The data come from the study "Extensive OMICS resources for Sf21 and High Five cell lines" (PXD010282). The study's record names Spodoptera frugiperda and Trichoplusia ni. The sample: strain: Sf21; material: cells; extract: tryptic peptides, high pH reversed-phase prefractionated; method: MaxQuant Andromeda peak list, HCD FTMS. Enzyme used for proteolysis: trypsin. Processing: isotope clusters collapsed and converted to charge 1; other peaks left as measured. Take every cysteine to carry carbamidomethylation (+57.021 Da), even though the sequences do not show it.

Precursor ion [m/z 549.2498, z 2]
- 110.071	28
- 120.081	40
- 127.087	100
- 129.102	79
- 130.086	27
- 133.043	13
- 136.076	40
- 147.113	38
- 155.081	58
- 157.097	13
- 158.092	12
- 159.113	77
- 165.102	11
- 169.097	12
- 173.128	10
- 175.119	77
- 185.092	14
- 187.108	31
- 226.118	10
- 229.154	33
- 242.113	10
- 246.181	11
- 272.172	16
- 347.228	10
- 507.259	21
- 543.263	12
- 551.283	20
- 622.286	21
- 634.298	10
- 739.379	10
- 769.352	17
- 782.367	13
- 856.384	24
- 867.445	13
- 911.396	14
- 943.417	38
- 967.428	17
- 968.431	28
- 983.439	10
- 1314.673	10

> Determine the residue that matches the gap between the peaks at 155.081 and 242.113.
The spacing of 87.032 matches serine (S), whose residue mass is 87.032.

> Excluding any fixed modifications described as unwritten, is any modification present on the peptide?
No reportable modification.

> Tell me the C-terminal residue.
Lysine, written K.

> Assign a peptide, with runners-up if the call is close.
GPSSFDCTVK
Certainty: secure

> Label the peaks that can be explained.
127.087	a2
129.102	y1-H2O
155.081	b2
120.081	imm. F
147.113	y1
943.417	y8
229.154	y2-NH3
130.086	y1-NH3
856.384	y7
507.259	y4
622.286	y5
769.352	y6
185.092	internal PS
157.097	internal PS-CO
133.043	imm. C(cam)
246.181	y2
347.228	y3
242.113	b3